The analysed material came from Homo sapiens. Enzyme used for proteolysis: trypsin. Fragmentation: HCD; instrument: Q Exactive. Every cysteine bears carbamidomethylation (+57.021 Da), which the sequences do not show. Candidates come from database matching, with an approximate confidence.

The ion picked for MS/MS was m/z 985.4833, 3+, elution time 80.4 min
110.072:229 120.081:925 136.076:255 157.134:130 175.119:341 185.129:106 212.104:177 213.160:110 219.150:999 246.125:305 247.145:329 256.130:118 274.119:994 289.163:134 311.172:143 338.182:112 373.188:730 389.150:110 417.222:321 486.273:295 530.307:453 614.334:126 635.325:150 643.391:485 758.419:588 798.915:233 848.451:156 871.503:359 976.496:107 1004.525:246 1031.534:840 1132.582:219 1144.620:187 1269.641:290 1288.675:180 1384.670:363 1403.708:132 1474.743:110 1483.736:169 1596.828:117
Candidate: FVSK[GG]M[Oxidation]FHPNVYADGSICLDILQNR (99%)
Mods: a diglycine remnant of ubiquitin on K4 and oxidation on M5
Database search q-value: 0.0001
Source protein: Ubiquitin-conjugating enzyme E2 A (UBE2A, P49459)
Position in protein: 72-95
Taxon: Homo sapiens
Stretches of unproven order: F1-V2, S3-Y11, G14-S15
Ions assigned: 110.072 immonium H, 120.081 immonium F, 136.076 immonium Y, 175.119 y1, 212.104 internal-PN, 219.150 a2, 247.145 b2, 289.163 y2, 311.172 internal-PNV, 389.150 internal-CLD, 417.222 y3, 530.307 y4, 643.391 y5, 758.419 y6, 871.503 y7, 1031.534 y8, 1144.620 y9, 1288.675 y11, 1403.708 y12, 1474.743 y13